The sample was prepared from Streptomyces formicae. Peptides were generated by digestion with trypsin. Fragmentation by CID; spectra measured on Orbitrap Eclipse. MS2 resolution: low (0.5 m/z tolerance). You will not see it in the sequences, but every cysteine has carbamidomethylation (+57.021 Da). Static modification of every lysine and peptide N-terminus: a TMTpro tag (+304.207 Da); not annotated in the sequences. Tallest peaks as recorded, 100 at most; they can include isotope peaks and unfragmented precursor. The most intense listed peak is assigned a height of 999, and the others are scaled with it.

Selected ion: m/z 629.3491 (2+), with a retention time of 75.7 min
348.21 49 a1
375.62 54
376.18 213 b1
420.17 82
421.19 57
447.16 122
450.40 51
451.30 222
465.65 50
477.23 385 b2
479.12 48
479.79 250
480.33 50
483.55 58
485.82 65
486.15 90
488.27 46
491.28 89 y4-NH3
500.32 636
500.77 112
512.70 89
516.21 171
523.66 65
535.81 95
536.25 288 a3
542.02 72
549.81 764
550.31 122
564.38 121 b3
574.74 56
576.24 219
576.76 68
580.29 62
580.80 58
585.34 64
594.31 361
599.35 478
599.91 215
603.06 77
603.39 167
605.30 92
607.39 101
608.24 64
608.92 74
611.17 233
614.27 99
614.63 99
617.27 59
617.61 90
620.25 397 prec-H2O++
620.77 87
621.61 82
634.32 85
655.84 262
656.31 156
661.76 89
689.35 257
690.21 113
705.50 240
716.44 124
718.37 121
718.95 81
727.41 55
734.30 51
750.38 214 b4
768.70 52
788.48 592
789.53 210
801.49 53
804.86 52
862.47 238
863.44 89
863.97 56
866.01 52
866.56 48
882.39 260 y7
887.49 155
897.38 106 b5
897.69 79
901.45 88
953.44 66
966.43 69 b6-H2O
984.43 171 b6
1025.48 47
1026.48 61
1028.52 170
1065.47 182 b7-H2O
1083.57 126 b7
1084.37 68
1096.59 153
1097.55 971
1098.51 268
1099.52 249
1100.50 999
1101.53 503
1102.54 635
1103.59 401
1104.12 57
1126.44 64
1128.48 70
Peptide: ATSWFSVR
Estimated confidence: 90%
Theoretical neutral mass: 1256.6838 Da; Share of listed intensity explained: 16%; Bond coverage: 7 of 7; Taxon: Streptomyces formicae